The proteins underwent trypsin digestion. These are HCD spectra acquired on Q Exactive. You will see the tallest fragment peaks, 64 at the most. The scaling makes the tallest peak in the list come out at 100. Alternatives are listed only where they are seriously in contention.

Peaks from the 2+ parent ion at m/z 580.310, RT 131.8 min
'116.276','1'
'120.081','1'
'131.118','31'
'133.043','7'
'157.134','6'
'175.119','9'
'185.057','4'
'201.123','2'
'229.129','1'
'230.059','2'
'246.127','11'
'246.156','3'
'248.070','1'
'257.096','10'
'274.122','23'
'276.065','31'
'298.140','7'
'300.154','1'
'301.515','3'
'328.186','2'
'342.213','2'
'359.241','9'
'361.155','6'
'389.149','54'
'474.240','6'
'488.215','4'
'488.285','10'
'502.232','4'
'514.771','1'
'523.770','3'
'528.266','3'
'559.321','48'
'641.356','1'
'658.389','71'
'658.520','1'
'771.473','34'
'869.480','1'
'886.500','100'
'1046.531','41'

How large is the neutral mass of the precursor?
1158.605 Da, i.e. (m/z − 1.00728) × 2.

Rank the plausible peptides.
IC(cam)DIVAELAR (firm)

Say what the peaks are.
immonium C(cam) at 133.043, y1 at 175.119, y2-NH3 at 229.129, a2 at 246.127, y2 at 246.156, internal C(cam)D-CO at 248.070, b2 at 274.122, internal C(cam)D at 276.065, internal VAE at 300.154, internal DIV at 328.186, y3-NH3 at 342.213, y3 at 359.241, a3 at 361.155, b3 at 389.149, a4 at 474.240, internal C(cam)DIV at 488.215, y4 at 488.285, b4 at 502.232, y9²⁺ at 523.770, y5 at 559.321, y6-NH3 at 641.356, y6 at 658.389, y7 at 771.473, y8-NH3 at 869.480, y8 at 886.500, y9 at 1046.531